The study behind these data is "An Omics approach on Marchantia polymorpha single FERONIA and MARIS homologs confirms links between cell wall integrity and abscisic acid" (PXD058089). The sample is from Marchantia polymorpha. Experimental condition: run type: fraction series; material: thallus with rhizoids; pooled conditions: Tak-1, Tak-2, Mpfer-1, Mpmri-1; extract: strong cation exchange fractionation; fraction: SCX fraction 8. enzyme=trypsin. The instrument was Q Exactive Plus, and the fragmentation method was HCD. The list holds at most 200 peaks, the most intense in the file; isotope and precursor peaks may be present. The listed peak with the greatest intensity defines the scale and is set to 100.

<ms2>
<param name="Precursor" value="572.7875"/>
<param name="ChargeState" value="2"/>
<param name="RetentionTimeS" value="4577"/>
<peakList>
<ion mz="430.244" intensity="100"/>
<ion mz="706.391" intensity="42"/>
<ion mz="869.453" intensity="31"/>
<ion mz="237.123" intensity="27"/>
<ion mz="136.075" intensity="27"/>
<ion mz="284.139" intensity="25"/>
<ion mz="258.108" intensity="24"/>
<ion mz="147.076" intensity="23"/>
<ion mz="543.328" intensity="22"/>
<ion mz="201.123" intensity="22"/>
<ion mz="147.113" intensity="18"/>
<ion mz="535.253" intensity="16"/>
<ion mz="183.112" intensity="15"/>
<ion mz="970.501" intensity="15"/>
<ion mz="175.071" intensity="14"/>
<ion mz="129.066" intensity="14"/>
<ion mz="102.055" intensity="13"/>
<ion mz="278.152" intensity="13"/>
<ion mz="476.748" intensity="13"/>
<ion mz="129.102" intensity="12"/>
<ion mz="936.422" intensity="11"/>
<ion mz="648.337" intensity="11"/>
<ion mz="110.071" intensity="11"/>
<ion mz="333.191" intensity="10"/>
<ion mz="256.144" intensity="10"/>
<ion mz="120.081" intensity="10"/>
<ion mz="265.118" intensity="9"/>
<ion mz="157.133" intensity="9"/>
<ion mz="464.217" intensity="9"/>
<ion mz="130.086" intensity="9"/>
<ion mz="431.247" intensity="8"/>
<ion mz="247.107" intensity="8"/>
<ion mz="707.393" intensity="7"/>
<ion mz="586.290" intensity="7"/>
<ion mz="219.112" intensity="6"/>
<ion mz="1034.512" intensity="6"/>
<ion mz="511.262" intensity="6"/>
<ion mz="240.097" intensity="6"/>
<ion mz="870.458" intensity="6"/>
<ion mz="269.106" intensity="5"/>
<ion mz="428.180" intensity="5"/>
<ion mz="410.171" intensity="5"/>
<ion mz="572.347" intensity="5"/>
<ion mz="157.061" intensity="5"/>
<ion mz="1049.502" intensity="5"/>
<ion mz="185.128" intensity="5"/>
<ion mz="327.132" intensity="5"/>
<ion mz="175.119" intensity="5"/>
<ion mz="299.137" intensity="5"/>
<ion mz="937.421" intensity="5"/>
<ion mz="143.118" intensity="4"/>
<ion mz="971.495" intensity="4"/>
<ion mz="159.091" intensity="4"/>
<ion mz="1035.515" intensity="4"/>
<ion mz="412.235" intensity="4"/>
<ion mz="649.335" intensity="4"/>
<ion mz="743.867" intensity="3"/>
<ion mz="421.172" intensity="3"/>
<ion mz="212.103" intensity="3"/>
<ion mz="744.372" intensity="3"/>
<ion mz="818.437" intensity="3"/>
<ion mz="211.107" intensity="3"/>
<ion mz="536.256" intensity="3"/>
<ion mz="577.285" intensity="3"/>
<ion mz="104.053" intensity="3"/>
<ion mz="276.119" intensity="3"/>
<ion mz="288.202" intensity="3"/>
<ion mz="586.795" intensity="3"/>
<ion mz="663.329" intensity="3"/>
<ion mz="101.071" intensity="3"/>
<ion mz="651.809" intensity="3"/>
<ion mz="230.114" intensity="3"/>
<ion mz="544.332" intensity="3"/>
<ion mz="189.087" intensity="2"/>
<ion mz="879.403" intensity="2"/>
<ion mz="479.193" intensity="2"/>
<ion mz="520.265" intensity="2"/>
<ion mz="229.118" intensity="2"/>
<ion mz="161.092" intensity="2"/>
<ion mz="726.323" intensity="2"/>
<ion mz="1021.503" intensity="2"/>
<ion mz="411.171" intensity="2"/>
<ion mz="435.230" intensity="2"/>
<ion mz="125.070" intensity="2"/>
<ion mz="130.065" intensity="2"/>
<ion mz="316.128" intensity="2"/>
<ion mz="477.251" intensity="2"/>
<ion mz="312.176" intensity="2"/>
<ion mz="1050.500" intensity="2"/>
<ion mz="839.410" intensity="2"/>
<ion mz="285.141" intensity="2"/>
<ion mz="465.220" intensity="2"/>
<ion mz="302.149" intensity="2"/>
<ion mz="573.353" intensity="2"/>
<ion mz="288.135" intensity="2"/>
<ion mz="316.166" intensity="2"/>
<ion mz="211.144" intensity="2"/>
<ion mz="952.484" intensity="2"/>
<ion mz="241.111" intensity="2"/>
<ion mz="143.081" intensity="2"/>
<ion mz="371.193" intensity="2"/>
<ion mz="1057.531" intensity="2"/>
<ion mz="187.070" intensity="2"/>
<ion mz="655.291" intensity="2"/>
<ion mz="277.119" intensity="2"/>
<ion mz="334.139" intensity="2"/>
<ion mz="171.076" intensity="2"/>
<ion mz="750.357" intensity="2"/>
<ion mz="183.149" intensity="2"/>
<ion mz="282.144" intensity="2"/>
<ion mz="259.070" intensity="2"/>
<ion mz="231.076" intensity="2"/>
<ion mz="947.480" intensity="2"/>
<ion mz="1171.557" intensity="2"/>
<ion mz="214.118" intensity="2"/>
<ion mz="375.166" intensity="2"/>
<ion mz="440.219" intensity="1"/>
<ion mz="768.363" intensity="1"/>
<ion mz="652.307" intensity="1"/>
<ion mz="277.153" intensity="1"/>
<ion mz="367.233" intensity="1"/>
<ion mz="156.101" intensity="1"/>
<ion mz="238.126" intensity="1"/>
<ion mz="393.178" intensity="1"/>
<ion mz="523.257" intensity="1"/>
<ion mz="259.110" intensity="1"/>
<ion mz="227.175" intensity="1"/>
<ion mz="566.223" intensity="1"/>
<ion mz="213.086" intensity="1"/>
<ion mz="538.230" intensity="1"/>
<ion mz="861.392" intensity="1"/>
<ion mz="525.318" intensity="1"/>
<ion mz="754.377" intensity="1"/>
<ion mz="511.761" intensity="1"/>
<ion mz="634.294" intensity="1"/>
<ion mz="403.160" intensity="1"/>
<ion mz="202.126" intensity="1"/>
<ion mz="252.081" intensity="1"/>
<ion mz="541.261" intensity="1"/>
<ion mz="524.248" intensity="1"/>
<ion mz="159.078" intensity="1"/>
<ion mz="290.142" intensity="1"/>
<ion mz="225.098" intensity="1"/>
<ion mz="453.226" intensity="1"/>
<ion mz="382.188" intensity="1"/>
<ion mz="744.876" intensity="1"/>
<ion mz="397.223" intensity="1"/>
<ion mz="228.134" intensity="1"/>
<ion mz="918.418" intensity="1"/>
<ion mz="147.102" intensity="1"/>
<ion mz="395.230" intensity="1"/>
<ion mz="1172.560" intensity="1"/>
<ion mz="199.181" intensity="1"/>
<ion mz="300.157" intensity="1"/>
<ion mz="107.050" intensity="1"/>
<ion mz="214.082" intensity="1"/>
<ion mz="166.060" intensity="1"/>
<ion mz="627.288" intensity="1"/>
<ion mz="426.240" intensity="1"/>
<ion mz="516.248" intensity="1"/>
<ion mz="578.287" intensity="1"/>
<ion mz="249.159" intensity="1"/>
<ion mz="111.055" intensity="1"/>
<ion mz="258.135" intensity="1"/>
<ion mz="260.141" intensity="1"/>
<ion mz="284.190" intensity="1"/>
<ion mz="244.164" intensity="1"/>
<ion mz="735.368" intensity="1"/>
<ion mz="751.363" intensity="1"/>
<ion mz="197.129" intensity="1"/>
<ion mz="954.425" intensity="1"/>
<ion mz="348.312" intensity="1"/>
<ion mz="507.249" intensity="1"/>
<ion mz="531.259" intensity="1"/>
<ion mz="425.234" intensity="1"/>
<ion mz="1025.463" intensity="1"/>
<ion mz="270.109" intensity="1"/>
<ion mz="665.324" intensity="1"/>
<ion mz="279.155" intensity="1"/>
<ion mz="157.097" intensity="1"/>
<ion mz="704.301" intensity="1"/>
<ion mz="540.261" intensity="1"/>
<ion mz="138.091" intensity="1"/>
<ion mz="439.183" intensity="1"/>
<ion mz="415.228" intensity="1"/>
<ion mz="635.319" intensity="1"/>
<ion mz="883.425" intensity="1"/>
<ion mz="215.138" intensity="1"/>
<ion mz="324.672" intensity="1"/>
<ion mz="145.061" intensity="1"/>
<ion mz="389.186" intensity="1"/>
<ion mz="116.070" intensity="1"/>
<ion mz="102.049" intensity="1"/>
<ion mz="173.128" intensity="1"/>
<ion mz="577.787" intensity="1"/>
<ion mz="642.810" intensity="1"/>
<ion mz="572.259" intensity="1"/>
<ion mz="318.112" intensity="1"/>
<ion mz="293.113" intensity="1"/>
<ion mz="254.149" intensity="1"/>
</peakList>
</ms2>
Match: SSTYYLPWK
How sure: 0.99
PTMs: none
Elemental formula: C56H77N11O15
Calculated monoisotopic mass: 1143.5601 Da
Matched intensity: 57%
Bond coverage: 8 of 8
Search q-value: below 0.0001
Ions assigned: 129.10 y1-H2O, 130.09 y1-NH3, 136.08 imm. Y, 147.08 a2, 147.11 y1, 157.06 b2-H2O, 159.09 imm. W, 161.09 internal ST-CO, 171.08 internal ST-H2O, 175.07 b2, 183.15 internal LP-CO, 189.09 internal ST, 211.14 internal LP, 237.12 internal TY-CO, 238.13 internal TY-CO M+1, 247.11 internal TY-H2O, 249.16 internal YL-CO, 256.14 internal PW-CO, 258.11 b3-H2O, 259.11 b3-H2O M+1, 265.12 internal TY, 276.12 b3, 277.15 internal YL, 284.14 internal PW, 285.14 internal PW M+1, 299.14 internal YY-CO, 316.17 y2-NH3, 327.13 internal YY, 333.19 y2, 397.22 internal LPW, 410.17 internal TYY-H2O, 411.17 internal TYY-H2O M+1, 412.24 y3-H2O, 421.17 b4-H2O, 428.18 internal TYY, 430.24 y3, 431.25 y3 M+1, 435.23 y6^2, 439.18 b4, 440.22 internal YYL, 476.75 y7-H2O^2, 477.25 y7-H2O^2 M+1, 520.27 y8-H2O^2, 525.32 y4-H2O, 541.26 internal TYYL, 543.33 y4, 544.33 y4 M+1, 706.39 y5, 707.39 y5 M+1, 869.45 y6, 870.46 y6 M+1, 952.48 y7-H2O, 970.50 y7, 1057.53 y8